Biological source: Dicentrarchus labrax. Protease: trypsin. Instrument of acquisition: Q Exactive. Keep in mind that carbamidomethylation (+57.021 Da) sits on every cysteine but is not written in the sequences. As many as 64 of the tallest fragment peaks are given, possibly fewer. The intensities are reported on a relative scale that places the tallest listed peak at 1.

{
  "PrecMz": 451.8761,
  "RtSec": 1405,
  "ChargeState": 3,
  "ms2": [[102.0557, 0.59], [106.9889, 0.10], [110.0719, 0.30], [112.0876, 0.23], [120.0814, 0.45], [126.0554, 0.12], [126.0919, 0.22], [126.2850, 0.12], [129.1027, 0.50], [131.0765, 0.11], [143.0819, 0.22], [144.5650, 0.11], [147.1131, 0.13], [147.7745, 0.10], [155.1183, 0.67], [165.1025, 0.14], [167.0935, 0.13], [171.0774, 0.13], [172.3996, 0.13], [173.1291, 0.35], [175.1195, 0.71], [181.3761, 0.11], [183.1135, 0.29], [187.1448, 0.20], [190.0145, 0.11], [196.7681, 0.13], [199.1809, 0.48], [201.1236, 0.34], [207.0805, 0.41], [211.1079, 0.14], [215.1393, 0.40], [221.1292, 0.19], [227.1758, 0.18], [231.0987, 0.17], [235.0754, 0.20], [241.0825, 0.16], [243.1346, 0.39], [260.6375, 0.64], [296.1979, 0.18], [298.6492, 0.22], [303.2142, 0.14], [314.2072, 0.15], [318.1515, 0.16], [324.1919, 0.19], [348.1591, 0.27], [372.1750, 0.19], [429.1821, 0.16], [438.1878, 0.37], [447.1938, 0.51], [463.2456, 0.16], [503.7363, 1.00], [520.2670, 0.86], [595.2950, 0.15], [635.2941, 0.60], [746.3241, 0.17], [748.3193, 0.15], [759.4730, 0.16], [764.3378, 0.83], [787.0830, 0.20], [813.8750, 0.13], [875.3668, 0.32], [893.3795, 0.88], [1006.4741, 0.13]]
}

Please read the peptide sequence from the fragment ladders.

A neutral mass of 1352.606 Da follows from the precursor at m/z 451.8761 with charge 3+.

y ions in order from the C-terminus, measured from water plus a proton (19.018):
y1 175.1195: +156.1017 = R
y2 303.2142: +128.0947 = K
y3 463.2456: +160.0314 = C(+57.02)
y4 520.2670: +57.0214 = G
y5 635.2941: +115.0271 = D
y6 764.3378: +129.0437 = E
y7 893.3795: +129.0417 = E
y8 1006.4741: +113.0946 = L/I
From the last y ion to the intact peptide (MH+): 347.14 = a gap of unknown composition

b series, N-terminal residue first, counted from a proton (1.007):
b2 235.0754: +234.0681 = a gap (could be M(+15.99) + S, in either order)
b3 348.1591: +113.0837 = L/I

What the steps support is <gap 234.0681>LLEEDGCKR; they leave the rest open. L is written for L/I.

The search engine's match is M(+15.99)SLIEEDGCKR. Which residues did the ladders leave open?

M(+15.99)S accounts for the 234.0681 gap (calc. 234.067).
Calculated mass 1352.606 Da; observed 1352.606 Da.

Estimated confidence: confident, 99%
Ion assignments: 175.12 = y_1, 303.21 = y_2, 463.25 = y_3, 520.27 = y_4, 260.64 = y_4(2+), 635.29 = y_5, 318.15 = y_5(2+), 764.34 = y_6, 893.38 = y_7, 447.19 = y_7(2+), 1006.47 = y_8, 503.74 = y_8(2+), 235.08 = b_2, 348.16 = b_3, 746.32 = y_6-18, 875.37 = y_7-18, 438.19 = y_7-18(2+), 171.08 = b_2-64, 207.08 = a_2, 173.13 = internal-SL-28, 183.11 = internal-SL-18, 199.18 = internal-LI-28, 201.12 = internal-SL, 215.14 = internal-IE-28, 227.18 = internal-LI, 243.13 = internal-IE, 296.20 = internal-SLI-18, 314.21 = internal-SLI, 372.18 = internal-IEE, 102.06 = immonium E, 112.09 = immonium R-17